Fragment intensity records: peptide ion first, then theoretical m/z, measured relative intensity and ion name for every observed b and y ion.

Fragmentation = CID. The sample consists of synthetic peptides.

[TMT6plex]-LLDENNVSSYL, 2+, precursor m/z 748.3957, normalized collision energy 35
295.165 <28.56> <y2>
343.254 <3.57> <b1>
382.197 <7.14> <y3>
456.338 <10.71> <b2>
469.229 <35.70> <y4>
568.298 <7.14> <y5>
571.365 <3.57> <b3>
700.408 <10.71> <b4>
814.451 <7.14> <b5>
928.494 <21.42> <b6>
1027.562 <100.00> <b7>
1040.453 <3.57> <y9>
1114.594 <25.00> <b8>
1201.626 <42.84> <b9>

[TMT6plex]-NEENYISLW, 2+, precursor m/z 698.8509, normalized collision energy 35
205.097 <12.50> <y1>
318.181 <18.75> <y2>
405.213 <31.25> <y3>
518.297 <31.25> <y4>
602.298 <6.25> <b3>
681.361 <62.50> <y5>
716.341 <6.25> <b4>
879.405 <31.25> <b5>
992.489 <100.00> <b6>
1079.521 <31.25> <b7>
1192.605 <43.75> <b8>

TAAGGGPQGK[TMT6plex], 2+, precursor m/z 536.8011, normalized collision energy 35
173.092 <3.00> <b2>
244.129 <4.00> <b3>
301.151 <4.00> <b4>
358.172 <16.00> <b5>
376.276 <12.00> <y1>
386.729 <11.00> <y6^2>
415.194 <40.99> <b6>
433.297 <38.99> <y2>
450.759 <100.00> <y8^2>
486.277 <4.00> <y9^2>
512.246 <4.00> <b7>
561.356 <4.00> <y3>
640.305 <7.00> <b8>
658.409 <49.00> <y4>
697.326 <2.00> <b9>
715.430 <27.00> <y5>
772.451 <13.00> <y6>
829.473 <12.00> <y7>
900.510 <5.00> <y8>

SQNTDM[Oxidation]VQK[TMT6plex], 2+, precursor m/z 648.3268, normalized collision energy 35
216.098 <13.00> <b2>
330.141 <4.00> <b3>
375.723 <4.00> <y4^2>
376.276 <66.99> <y1>
431.188 <7.00> <b4>
433.236 <4.00> <y5^2>
483.760 <5.00> <y6^2>
504.334 <100.00> <y2>
540.781 <68.02> <y7^2>
546.215 <13.00> <b5>
603.403 <40.99> <y3>
604.811 <16.00> <y8^2>
693.251 <8.00> <b6>
750.438 <32.01> <y4>
792.319 <24.00> <b7>
865.465 <36.01> <y5>
920.378 <17.00> <b8>
966.513 <24.00> <y6>
1080.556 <20.00> <y7>